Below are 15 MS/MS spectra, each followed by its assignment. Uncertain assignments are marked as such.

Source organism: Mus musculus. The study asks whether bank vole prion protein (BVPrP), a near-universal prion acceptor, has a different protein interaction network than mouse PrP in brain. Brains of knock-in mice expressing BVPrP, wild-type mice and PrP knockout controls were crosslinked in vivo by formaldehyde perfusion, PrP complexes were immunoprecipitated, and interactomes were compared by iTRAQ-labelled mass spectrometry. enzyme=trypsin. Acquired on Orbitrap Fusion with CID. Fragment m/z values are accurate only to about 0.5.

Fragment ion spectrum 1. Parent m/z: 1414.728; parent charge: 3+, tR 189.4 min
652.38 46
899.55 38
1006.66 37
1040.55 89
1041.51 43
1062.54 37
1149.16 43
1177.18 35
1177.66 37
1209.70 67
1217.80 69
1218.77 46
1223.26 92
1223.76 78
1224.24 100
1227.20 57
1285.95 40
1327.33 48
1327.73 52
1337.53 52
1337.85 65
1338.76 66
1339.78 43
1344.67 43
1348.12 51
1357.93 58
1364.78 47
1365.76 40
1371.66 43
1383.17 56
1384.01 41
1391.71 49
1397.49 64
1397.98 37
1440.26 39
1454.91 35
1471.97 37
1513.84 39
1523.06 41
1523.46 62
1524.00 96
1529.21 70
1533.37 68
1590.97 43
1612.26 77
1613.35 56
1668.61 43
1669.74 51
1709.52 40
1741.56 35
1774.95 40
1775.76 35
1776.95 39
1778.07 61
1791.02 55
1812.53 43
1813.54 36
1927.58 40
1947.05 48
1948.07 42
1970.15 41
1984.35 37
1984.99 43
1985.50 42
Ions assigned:
* 1217.80 = y11
* 1364.78 = y12
* 1791.02 = y16
* 1947.05 = y18
* 1223.26 = y23++
* 652.38 = b3
* 1062.54 = b7
* 1209.70 = b8
* 1337.85 = b9
* 899.55 = b13++
* 1177.18 = b19++
* 1383.17 = b23++
* 1440.26 = b24++
* 1741.56 = b29++
* 1812.53 = b31++
* 1984.35 = b34++
* 1590.97 = y14 or y29++
* 1218.77 = y11 isotope
* 1338.76 = b9 isotope
* 1365.76 = y12 isotope
* 1948.07 = y18 isotope
Top candidate: [iTRAQ8plex]-FEAPEALFQPHLINVEGVGVAELLFNTIQAADIDTR
Probability: 90%
Other contenders: none found
Modifications: an iTRAQ 8-plex tag on the N-terminus | Elemental formula: C186[13C]7H301N48[15N]O58 | Bonds covered: 14 of 35

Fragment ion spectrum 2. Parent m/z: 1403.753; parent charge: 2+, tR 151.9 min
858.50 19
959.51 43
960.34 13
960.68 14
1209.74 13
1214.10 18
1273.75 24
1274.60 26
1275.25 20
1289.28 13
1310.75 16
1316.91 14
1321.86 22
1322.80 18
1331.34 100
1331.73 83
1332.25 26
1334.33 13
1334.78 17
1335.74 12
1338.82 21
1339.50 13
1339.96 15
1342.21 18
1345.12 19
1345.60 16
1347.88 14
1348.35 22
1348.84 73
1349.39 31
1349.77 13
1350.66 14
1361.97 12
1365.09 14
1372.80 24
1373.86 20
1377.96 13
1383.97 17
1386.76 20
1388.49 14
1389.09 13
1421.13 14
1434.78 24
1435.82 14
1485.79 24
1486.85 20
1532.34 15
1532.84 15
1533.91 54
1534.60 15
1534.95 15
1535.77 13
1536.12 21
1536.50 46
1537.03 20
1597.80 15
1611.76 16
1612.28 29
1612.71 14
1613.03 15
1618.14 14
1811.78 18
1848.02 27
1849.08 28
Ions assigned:
* 858.50 = y8
* 959.51 = y9
* 1273.75 = y12
* 1372.80 = y13
* 1485.79 = y14
* 1321.86 = b9
* 1434.78 = b10
* 1533.91 = b11
* 1848.02 = b14
* 960.34 = y9 isotope
* 1322.80 = b9 isotope
* 1373.86 = y13 isotope
* 1435.82 = b10 isotope
* 1486.85 = y14 isotope
* 1849.08 = b14 isotope
Top candidate: [iTRAQ8plex]-IGQESLEFILVQADTPSSPSIDR
Probability: 60%
Other contenders: none found

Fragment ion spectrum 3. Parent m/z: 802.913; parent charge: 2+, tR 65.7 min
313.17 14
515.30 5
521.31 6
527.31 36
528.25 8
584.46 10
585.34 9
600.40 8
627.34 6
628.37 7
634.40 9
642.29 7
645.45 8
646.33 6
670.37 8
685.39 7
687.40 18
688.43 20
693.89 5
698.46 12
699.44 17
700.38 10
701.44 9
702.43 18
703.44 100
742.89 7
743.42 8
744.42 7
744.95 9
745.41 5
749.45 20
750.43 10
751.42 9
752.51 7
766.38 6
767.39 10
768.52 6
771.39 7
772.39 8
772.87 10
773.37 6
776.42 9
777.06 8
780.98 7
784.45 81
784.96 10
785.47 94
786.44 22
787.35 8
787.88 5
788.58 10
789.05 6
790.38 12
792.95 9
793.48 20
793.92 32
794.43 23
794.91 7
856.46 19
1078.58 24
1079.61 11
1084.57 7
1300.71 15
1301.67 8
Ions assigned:
* 527.31 = y4
* 642.29 = y5
* 856.46 = y7
* 1084.57 = y9
* 521.31 = b2
* 634.40 = b3
* 749.45 = b4
* 1078.58 = b7
* 793.92 = precursor-H2O++
* 528.25 = y4 isotope
* 750.43 = b4 isotope
* 1079.61 = b7 isotope
Top candidate: [iTRAQ8plex]-SELDTIDSQHR
Probability: 98%
Other contenders: none found
Modifications: an iTRAQ 8-plex tag on the N-terminus | Elemental formula: C59[13C]7H109N20[15N]O25 | Bonds covered: 5 of 10

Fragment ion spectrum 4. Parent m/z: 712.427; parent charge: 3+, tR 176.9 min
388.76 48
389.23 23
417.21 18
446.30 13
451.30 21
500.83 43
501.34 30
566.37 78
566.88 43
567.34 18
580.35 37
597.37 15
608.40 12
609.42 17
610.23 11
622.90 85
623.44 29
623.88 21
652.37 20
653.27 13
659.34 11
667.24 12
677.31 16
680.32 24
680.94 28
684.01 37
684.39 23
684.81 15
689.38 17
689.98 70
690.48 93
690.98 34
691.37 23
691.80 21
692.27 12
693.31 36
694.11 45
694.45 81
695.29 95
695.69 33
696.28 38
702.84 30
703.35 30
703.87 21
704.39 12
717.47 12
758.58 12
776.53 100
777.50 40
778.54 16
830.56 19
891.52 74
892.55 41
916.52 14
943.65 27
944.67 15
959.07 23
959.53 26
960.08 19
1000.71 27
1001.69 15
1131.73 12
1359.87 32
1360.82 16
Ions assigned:
* 451.30 = y1
* 580.35 = y2
* 776.53 = y4
* 388.76 = y4++
* 891.52 = y5
* 446.30 = y5++
* 717.47 = b4
* 830.56 = b5
* 943.65 = b6
* 1000.71 = b7
* 500.83 = b7++
* 1131.73 = b8
* 566.37 = b8++
* 622.90 = b9++
* 1359.87 = b10
* 680.32 = b10++
* 777.50 = y4 isotope
* 892.55 = y5 isotope
* 944.67 = b6 isotope
* 1001.69 = b7 isotope
* 1360.82 = b10 isotope
Top candidate: [iTRAQ8plex]-DLAILLGMLDPVEK[iTRAQ8plex]
Probability: 99%
Other contenders: none found
Modifications: an iTRAQ 8-plex tag on the N-terminus and an iTRAQ 8-plex tag on K14 | Elemental formula: C83[13C]14H167N21[15N]2O27S | Bonds covered: 9 of 13

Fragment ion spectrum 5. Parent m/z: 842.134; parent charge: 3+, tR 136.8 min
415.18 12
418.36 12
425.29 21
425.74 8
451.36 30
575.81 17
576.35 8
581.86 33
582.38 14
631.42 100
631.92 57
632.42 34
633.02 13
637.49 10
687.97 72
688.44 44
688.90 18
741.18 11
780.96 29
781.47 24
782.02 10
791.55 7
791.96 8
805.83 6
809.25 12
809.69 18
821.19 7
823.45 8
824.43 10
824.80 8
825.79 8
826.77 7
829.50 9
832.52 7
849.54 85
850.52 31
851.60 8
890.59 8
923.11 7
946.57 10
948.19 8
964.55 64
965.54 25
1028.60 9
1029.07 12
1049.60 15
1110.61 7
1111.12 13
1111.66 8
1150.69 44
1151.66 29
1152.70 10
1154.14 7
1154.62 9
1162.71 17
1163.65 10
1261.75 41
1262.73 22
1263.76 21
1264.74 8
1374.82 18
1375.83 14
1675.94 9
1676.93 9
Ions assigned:
* 451.36 = y1
* 637.49 = y3
* 849.54 = y5
* 425.29 = y5++
* 964.55 = y6
* 1150.69 = y7
* 575.81 = y7++
* 1263.76 = y8
* 418.36 = b1
* 1049.60 = b8
* 1162.71 = b9
* 581.86 = b9++
* 1261.75 = b10
* 631.42 = b10++
* 1374.82 = b11
* 687.97 = b11++
* 780.96 = b12++
* 1675.94 = b13
* 832.52 = y5-NH3
* 946.57 = y6-H2O
* 829.50 = b13-H2O++
* 1028.60 = b17-H2O++
* 850.52 = y5 isotope
* 965.54 = y6 isotope
* 1151.66 = y7 isotope
* 1163.65 = b9 isotope
* 1262.73 = b10 isotope
* 1264.74 = y8 isotope
* 1375.83 = b11 isotope
* 1676.93 = b13 isotope
Top candidate: [iTRAQ8plex]-ISVGSDADLVIWDPDSVK[iTRAQ8plex]
Probability: 99%
Other contenders: none found
Modifications: an iTRAQ 8-plex tag on the N-terminus and an iTRAQ 8-plex tag on K18 | Elemental formula: C99[13C]14H182N26[15N]2O36 | Bonds covered: 9 of 17

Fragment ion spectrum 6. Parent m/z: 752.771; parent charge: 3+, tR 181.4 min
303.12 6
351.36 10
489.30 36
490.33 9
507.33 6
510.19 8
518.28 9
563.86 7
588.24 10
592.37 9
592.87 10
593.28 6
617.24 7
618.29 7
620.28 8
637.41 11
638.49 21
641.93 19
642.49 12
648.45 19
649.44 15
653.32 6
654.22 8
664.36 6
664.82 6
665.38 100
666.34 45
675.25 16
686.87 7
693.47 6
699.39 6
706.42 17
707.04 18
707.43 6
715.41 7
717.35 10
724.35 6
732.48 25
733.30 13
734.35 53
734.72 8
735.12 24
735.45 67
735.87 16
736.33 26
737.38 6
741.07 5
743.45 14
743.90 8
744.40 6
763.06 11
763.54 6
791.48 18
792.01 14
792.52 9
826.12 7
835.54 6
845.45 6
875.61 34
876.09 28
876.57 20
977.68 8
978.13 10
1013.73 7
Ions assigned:
* 303.12 = y2
* 489.30 = y3
* 588.24 = y4
* 675.25 = y5
* 732.48 = y6
* 845.45 = y7
* 1013.73 = b8
* 592.87 = b10++
* 641.93 = b11++
* 706.42 = b12++
* 763.06 = b13++
* 791.48 = b14++
* 977.68 = b17++
* 715.41 = y6-NH3
* 826.12 = b15-H2O++
* 875.61 = b16-H2O++
* 490.33 = y3 isotope
* 733.30 = y6 isotope
Top candidate: [iTRAQ8plex]-LVVIGAGVIGVELGSVWQR
Probability: 90%
Other contenders: none found
Modifications: an iTRAQ 8-plex tag on the N-terminus | Elemental formula: C97[13C]7H174N27[15N]O27 | Bonds covered: 9 of 18

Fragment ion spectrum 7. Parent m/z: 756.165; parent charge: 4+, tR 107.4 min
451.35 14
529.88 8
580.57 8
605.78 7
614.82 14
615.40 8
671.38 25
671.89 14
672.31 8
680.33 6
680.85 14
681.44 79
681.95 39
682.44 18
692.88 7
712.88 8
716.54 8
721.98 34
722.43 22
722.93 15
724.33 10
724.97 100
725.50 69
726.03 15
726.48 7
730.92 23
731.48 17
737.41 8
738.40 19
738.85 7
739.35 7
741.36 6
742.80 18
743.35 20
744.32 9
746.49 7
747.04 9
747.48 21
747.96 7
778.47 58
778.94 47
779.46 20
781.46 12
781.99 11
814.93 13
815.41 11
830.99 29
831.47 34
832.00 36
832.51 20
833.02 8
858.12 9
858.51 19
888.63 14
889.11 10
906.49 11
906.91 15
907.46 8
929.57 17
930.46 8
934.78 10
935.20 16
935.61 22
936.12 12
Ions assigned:
* 451.35 = y1
* 929.57 = y5
* 681.44 = y6++
* 724.97 = y7++
* 832.00 = y9++
* 888.63 = y10++
* 680.33 = b10++
* 730.92 = b11++
* 830.99 = b13++
* 721.98 = b11-H2O++
* 778.47 = b12-H2O++
* 858.51 = y4 or b5
* 930.46 = y5 isotope
Top candidate: [iTRAQ8plex]-DSTYSLSSTLTLSK[iTRAQ8plex]ADYEK[iTRAQ8plex]
Probability: 99%
Other contenders: none found
Modifications: an iTRAQ 8-plex tag on the N-terminus, an iTRAQ 8-plex tag on K14 and an iTRAQ 8-plex tag on K19 | Elemental formula: C112[13C]21H217N30[15N]3O45 | Bonds covered: 7 of 18

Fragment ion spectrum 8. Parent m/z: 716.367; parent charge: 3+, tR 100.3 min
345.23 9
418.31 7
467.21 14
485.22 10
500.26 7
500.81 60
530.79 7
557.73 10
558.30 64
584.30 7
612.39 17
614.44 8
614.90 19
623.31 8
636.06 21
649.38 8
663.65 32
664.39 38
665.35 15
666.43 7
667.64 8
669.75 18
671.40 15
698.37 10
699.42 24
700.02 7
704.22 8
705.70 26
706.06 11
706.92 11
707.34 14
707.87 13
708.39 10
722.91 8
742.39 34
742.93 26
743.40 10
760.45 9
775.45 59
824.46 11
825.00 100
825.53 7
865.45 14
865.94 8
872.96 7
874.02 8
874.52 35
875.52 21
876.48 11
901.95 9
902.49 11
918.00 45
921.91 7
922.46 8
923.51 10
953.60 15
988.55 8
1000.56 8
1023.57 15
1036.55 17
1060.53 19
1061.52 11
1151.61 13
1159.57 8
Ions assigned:
* 345.23 = y3
* 623.31 = y5
* 760.45 = y6
* 1060.53 = y9
* 530.79 = y9++
* 1159.57 = y10
* 742.39 = y13++
* 865.45 = y15++
* 418.31 = b1
* 664.39 = b3
* 988.55 = b6
* 901.95 = b13++
* 665.35 = b3 isotope
* 1061.52 = y9 isotope
Top candidate: [iTRAQ8plex]-IMDPNIVGNEHYDVAR
Probability: 80%
Other contenders: none found

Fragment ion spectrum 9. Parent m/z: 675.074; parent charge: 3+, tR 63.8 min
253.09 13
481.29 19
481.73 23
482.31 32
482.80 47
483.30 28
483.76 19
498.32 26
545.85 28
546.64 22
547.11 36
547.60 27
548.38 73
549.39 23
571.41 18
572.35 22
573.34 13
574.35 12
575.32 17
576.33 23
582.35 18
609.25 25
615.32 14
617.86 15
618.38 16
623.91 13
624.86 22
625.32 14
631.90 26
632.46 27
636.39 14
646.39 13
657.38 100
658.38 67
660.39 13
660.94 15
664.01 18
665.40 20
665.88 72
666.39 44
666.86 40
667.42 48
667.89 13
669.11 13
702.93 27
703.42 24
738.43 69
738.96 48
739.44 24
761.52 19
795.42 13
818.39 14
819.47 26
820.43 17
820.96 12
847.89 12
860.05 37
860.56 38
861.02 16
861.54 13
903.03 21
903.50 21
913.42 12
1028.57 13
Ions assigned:
* 548.38 = y2
* 761.52 = y5
* 860.56 = y6
* 1028.57 = y8
* 795.42 = y10++
* 498.32 = b3++
* 547.11 = b4++
* 582.35 = b5++
* 631.90 = b6++
* 667.42 = b7++
* 702.93 = b8++
* 738.43 = b9++
* 549.39 = y2 isotope
Top candidate: [iTRAQ8plex]-EEK[iTRAQ8plex]PAVAAAPK[iTRAQ8plex]
Probability: 80%
Other contenders: none found

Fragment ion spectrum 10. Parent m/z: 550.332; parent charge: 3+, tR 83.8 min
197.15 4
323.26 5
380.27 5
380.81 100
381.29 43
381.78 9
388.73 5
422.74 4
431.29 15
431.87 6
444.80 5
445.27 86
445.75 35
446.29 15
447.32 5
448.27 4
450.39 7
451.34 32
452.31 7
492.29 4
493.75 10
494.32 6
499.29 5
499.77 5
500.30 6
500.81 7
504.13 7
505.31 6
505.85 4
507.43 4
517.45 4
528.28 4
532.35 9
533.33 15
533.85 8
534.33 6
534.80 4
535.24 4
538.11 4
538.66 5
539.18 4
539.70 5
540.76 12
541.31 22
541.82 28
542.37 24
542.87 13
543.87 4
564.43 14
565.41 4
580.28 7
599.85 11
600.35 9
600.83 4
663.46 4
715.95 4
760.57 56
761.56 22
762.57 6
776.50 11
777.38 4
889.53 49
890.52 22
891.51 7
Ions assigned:
* 451.34 = y1
* 564.43 = y2
* 663.46 = y3
* 760.57 = y4
* 380.81 = y4++
* 776.50 = b5
* 388.73 = b5++
* 889.53 = b6
* 445.27 = b6++
* 493.75 = b7++
* 599.85 = b9++
* 452.31 = y1 isotope
* 565.41 = y2 isotope
* 761.56 = y4 isotope
* 777.38 = b5 isotope
* 890.52 = b6 isotope
Top candidate: [iTRAQ8plex]-GGQDNIPVLK[iTRAQ8plex]
Probability: 95%
Other contenders: none found
Modifications: an iTRAQ 8-plex tag on the N-terminus and an iTRAQ 8-plex tag on K10 | Elemental formula: C59[13C]14H125N19[15N]2O21 | Bonds covered: 5 of 9

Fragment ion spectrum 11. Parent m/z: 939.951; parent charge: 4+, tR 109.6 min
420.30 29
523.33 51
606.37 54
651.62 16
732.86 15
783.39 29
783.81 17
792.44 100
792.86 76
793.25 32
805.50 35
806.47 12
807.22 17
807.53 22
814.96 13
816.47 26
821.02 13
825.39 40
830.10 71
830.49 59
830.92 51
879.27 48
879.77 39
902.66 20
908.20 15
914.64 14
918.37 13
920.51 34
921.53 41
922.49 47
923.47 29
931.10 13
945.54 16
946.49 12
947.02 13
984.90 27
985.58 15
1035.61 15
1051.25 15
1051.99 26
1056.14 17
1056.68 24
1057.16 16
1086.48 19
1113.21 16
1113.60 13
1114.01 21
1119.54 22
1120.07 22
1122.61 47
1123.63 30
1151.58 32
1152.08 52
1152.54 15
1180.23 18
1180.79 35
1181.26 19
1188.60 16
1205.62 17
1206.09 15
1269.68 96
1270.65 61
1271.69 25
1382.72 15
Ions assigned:
* 805.50 = y7
* 920.51 = y8
* 1035.61 = y9
* 1122.61 = y10
* 1269.68 = y11
* 1382.72 = y12
* 651.62 = y14+++
* 732.86 = y16+++
* 1051.25 = y24+++
* 420.30 = b1
* 606.37 = b3
* 816.47 = b5
* 945.54 = b6
* 1188.60 = b8
* 1119.54 = b14++
* 792.44 = b15+++
* 830.49 = b16+++
* 879.27 = b17+++
* 806.47 = y7 isotope
* 946.49 = b6 isotope
* 1123.63 = y10 isotope
* 1270.65 = y11 isotope
Top candidate: [iTRAQ8plex]-DGEPIENEEEDDEK[iTRAQ8plex]HIFSDDSSELTIR
Probability: 99%
Other contenders: none found
Modifications: an iTRAQ 8-plex tag on the N-terminus and an iTRAQ 8-plex tag on K14 | Elemental formula: C144[13C]14H246N40[15N]2O63 | Bonds covered: 14 of 26

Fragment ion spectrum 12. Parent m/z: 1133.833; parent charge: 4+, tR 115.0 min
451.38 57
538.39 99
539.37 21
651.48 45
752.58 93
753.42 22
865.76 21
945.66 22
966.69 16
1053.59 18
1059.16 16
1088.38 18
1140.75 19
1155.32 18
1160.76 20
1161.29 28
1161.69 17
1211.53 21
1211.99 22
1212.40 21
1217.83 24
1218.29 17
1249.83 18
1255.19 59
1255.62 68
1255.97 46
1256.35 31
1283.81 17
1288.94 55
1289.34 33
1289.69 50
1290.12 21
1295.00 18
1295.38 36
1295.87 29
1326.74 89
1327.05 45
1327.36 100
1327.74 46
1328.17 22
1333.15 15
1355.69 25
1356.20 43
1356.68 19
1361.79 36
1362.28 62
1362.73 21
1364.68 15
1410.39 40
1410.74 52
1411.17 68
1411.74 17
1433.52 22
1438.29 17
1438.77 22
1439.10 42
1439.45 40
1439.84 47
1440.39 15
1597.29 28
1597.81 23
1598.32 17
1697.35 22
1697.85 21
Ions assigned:
* 451.38 = y1
* 538.39 = y2
* 651.48 = y3
* 752.58 = y4
* 865.76 = y5
* 966.69 = y6
* 1053.59 = y7
* 1140.75 = y8
* 945.66 = b6
* 1212.40 = y17-H2O++
* 539.37 = y2 isotope
* 753.42 = y4 isotope
Top candidate: [iTRAQ8plex]-VDNALQSGNSQESVTEQDSK[iTRAQ8plex]DSTYSLSSTLTLSK[iTRAQ8plex]
Probability: 90%
Other contenders: none found
Modifications: an iTRAQ 8-plex tag on the N-terminus, an iTRAQ 8-plex tag on K20 and an iTRAQ 8-plex tag on K34 | Elemental formula: C169[13C]21H315N50[15N]3O73 | Bonds covered: 9 of 33

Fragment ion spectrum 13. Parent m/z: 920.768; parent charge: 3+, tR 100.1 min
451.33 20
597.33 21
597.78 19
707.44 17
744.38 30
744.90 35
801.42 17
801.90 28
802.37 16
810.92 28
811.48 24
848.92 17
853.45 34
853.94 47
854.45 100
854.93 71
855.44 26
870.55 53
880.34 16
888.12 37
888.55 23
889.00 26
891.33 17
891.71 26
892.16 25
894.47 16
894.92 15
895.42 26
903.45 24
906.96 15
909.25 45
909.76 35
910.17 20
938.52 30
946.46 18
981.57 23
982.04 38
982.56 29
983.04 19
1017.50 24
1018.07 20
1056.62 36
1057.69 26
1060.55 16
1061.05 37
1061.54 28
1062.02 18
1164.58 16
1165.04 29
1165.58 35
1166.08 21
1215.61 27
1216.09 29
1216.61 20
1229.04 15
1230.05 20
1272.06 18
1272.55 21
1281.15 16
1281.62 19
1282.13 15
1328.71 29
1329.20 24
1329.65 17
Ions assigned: no assignments
Top candidate: no confident match

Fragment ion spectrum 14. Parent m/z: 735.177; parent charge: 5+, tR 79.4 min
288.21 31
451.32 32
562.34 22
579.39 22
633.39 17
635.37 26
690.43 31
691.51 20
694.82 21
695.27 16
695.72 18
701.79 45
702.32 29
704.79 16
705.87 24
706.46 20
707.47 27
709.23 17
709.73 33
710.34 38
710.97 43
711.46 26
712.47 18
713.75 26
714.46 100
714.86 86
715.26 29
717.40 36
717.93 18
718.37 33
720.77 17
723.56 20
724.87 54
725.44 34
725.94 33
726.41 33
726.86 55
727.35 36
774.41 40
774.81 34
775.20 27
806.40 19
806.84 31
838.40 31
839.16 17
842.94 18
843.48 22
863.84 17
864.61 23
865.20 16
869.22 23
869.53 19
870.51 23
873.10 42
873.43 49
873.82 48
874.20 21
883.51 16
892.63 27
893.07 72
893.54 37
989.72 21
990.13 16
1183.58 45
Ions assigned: no assignments
Top candidate: unassigned

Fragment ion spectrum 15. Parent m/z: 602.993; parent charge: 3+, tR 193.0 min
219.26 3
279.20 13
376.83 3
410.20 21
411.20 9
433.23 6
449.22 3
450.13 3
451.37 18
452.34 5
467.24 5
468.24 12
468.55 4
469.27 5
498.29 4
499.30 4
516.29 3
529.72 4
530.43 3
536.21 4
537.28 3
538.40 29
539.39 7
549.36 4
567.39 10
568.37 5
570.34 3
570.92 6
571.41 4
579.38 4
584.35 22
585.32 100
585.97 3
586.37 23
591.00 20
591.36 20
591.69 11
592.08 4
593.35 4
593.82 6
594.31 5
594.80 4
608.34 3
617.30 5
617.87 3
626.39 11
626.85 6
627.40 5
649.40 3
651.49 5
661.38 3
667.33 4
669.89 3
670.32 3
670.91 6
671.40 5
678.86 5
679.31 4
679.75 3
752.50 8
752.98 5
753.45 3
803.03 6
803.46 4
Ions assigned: no assignments
Top candidate: no peptide assigned